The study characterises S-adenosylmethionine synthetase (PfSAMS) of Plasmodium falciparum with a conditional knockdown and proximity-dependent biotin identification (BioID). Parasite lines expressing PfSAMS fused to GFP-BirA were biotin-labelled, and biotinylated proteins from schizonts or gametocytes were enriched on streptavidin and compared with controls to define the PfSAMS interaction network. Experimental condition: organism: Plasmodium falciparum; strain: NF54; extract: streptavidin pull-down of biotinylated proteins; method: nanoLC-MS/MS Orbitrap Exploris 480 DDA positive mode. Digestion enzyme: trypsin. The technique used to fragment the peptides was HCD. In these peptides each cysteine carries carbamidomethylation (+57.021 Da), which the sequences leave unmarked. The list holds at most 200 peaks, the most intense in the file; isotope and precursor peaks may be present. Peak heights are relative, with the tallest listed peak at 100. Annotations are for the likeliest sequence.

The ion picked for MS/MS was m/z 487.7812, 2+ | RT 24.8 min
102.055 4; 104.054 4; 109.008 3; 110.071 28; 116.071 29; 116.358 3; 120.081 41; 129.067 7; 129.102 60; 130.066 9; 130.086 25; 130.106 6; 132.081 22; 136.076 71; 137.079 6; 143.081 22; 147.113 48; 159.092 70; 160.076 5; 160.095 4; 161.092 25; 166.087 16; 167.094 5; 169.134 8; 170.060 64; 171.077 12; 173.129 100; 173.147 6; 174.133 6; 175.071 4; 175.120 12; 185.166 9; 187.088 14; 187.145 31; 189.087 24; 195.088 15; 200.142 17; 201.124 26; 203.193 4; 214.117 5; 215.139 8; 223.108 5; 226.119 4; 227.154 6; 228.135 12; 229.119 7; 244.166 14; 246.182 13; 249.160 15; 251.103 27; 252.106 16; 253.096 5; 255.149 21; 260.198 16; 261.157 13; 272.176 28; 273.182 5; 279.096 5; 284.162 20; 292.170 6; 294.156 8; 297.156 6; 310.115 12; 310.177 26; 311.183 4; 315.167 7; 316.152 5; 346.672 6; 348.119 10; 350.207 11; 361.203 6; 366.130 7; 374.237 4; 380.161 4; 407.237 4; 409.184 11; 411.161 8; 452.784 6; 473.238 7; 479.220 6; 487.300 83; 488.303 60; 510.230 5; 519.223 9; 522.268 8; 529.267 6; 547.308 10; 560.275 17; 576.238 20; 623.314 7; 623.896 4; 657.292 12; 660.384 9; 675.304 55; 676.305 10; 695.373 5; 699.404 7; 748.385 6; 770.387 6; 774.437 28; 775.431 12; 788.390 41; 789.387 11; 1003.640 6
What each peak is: 147.113 (y1+); 246.182 (y2+); 361.203 (y3+); 547.308 (y5+); 774.437 (y7+); 201.124 (b2+); 315.167 (b3+); 129.102 (y1-H2O+); 130.086 (y1-NH3+); 297.156 (b3-H2O+); 173.129 (a2+); 130.106 (y1-H2O+ M+1); 174.133 (a2+ M+1)
Interpretation: TVNLSVDVK
Confidence in the match: 0.99
Alternatives: none found
Theoretical neutral mass: 973.5444 Da
Intensity explained: 20%
Cleavages seen: 6 of 8